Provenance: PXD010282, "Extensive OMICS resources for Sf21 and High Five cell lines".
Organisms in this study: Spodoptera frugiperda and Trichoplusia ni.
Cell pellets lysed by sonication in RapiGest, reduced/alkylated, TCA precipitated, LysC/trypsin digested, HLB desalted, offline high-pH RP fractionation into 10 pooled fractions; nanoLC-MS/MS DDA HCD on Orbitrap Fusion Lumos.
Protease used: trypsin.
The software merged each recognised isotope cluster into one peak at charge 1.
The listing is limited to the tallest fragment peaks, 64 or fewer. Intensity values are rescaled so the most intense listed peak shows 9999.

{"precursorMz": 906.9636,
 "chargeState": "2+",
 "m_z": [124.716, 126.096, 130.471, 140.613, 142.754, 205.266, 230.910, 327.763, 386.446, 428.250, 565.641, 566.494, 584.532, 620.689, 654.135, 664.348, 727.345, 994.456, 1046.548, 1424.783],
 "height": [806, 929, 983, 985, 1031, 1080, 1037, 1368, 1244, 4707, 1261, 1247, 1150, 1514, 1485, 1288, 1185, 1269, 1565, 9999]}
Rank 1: EMQPPAILSPFSSPPSK - possible, 60%
Measured neutral mass: 1811.913 Da
Marked peaks: 428.250: y4; 1046.548: y10; 1424.783: y14